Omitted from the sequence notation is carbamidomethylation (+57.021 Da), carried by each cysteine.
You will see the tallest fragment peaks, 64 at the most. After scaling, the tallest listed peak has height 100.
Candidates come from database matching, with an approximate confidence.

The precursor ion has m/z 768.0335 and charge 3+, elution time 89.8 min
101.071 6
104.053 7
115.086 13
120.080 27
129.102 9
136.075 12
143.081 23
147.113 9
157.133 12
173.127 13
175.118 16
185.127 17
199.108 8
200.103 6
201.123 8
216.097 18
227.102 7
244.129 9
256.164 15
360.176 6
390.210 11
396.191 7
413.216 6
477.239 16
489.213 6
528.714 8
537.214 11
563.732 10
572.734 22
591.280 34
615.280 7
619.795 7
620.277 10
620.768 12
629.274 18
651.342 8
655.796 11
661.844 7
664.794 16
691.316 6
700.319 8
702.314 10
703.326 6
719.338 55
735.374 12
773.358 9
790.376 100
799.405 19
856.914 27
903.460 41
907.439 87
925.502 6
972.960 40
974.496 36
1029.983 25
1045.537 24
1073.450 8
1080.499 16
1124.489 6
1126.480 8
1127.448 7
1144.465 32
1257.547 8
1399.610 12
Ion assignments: none
Leading candidate: no reliable match

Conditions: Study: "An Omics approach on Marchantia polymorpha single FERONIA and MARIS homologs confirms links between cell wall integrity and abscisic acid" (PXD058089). Origin (species): Marchantia polymorpha. Recorded for this sample: run type: fraction series; material: thallus with rhizoids; pooled conditions: Tak-1, Tak-2, Mpfer-1, Mpmri-1; extract: strong cation exchange fractionation; fraction: SCX fraction 7. The protease here was trypsin. Mass spectrometer Q Exactive Plus, fragmentation HCD.